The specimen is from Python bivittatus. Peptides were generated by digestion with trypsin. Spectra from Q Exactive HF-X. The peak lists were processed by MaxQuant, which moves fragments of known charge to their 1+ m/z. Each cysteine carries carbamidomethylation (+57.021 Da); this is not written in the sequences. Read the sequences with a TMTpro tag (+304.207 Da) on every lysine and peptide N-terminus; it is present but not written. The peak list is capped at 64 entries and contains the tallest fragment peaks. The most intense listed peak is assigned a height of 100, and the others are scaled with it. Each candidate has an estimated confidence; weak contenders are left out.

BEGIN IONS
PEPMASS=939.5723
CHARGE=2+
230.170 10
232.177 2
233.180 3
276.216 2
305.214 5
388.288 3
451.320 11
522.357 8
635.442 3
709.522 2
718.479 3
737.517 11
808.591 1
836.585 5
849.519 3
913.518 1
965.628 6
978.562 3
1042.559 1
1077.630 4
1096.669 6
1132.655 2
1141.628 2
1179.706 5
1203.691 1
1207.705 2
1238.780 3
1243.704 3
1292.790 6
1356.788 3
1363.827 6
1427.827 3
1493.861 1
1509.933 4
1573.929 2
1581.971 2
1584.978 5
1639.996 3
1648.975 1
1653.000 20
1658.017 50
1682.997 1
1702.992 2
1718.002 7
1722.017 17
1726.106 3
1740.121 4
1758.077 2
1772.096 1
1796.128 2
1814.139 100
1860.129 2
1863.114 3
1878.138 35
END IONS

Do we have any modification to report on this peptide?
Yes, the peptide has oxidation on M5.

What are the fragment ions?
mz,ion
451.320,y1
522.357,y2
635.442,y3
913.518,y5
1042.559,y6
1141.628,y7
737.517,b1
836.585,b2
965.628,b3
1096.669,b4
1243.704,b5
1356.788,b6
1427.827,b7
718.479,y4-CH4SO
849.519,y5-CH4SO
978.562,y6-CH4SO
1077.630,y7-CH4SO
1179.706,b5-CH4SO
1292.790,b6-CH4SO
1363.827,b7-CH4SO
709.522,a1
808.591,a2
1878.138,precursor
305.214,cleaved tag

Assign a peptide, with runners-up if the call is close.
* KVEMM[Oxidation]IAK (very high, 98%)

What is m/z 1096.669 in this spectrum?
The peak at m/z 1096.669 is assigned to b4, which represents the first 4 residues (KVEM), charge 1+.

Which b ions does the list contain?
b1, b2, b3, b4, b5, b6 and b7.

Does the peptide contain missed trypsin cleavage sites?
1 altogether: after K1.

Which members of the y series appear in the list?
y1, y2, y3, y5, y6 and y7.